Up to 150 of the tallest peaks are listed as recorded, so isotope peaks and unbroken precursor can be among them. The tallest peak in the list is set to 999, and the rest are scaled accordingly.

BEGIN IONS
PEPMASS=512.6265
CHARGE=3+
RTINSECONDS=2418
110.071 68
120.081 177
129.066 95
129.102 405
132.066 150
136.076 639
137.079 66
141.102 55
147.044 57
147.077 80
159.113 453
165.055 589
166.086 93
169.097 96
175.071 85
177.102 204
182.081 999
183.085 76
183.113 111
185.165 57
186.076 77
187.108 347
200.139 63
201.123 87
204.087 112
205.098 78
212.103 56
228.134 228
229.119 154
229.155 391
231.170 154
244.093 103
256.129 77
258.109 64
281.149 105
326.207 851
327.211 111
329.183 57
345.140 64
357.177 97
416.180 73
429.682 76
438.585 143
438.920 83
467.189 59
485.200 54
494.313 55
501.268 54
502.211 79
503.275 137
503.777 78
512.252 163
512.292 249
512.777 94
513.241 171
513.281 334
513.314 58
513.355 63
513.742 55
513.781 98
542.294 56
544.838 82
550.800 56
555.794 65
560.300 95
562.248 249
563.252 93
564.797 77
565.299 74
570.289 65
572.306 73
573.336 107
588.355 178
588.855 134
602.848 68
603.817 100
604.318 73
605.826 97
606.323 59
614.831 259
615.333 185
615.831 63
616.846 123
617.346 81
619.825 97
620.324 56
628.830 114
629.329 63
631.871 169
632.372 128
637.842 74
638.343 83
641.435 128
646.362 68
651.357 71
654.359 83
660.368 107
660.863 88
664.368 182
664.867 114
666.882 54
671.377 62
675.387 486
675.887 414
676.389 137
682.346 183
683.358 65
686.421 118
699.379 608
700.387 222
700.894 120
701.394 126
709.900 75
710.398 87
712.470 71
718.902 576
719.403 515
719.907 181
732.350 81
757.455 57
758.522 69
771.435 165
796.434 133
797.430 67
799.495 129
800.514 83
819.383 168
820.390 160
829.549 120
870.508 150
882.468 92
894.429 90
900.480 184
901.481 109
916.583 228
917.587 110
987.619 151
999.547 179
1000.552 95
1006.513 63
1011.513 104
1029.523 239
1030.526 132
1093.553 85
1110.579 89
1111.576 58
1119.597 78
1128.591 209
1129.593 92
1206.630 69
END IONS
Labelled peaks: y2 +IV = 231.170; y8 = 829.549; y9 +S = 916.583; y10 +A = 987.619; y10(2+) = 494.313; y11(2+) +T = 544.838; y12(2+) +S = 588.355; y13(2+) +S = 631.871; y14(2+) +S = 675.387; y15(2+) +S = 718.902; b2 +VS = 187.108; b15(2+) = 709.900; b2-18 = 169.097; b3-18 = 256.129; a2 = 159.113; y12(2+) iso1 = 588.855; y13(2+) iso1 = 632.372; y14(2+) iso1 = 675.887; y14(2+) iso2 = 676.389; b15(2+) iso1 = 710.398; y15(2+) iso1 = 719.403; y15(2+) iso2 = 719.907; y9 iso1 = 917.587
Top candidate: VSSSSTASASAKKIIV, almost certain, 99%
Calculated mass: 1534.8566 Da
Mass error: +0.7 ppm
Bond coverage: 10 of 15
From protein: Hydroxyacyl-coenzyme A dehydrogenase, mitochondrial (HADH, Q16836)
Species: Homo sapiens
Observed mass: 1534.858 Da
Residues whose order the peaks leave open: A9-I14

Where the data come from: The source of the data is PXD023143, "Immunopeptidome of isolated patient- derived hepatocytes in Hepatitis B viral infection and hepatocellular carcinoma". Species of origin: Homo sapiens. Sample conditions: extract: HLA-I bound peptides (immunoprecipitation). The analysis was done without digesting the sample with a protease. Fragmentation: HCD; instrument: Orbitrap Fusion Lumos.